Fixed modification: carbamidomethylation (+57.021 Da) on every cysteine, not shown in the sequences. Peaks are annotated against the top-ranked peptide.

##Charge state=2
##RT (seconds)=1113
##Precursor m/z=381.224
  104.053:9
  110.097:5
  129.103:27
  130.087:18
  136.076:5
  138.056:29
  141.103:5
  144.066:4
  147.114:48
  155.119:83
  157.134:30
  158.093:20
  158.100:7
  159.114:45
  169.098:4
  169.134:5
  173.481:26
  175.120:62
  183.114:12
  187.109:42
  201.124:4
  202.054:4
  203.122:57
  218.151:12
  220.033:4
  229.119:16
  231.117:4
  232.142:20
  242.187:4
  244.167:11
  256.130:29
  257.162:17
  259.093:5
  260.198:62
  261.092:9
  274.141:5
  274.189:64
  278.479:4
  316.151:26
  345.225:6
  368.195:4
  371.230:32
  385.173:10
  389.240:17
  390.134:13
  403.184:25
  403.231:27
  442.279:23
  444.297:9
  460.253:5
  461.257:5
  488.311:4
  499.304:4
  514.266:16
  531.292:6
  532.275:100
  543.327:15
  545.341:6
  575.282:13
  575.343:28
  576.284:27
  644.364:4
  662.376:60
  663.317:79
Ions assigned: {"y1": 147.11, "y2": 260.20, "y3": 389.24, "y4": 488.31, "y5": 575.34, "y6": 662.38, "b2": 187.11, "b3": 274.14, "y1-H2O": 129.10, "y1-NH3": 130.09, "y2-H2O": 242.19, "y3-H2O": 371.23, "y6-H2O": 644.36, "b2-H2O": 169.10, "b3-H2O": 256.13, "a2": 159.11, "int(SVE)": 316.15, "int(SSVE)": 403.18}
Likeliest peptide: VSSVELK (99%)
PTMs: none; Calculated monoisotopic mass: 760.4331 Da; Bonds covered: 6 of 6; Cleavage: one end was not made by the enzyme; Residues whose order the peaks leave open: none

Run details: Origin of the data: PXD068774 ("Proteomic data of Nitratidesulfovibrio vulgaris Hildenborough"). The sample under study is from Nitratidesulfovibrio vulgaris str. Hildenborough. Sample details: strain: Hildenborough DSM 644; material: whole cell pellet; treatment: no sulfamethoxazole; dose: 0 µM; medium: hydrogen, acetate, sulfate; time: day 31, late stationary phase; extract: tryptic digest of crude extract. Digested with trypsin. Peptides were fragmented with HCD and the spectra were recorded on Orbitrap Fusion.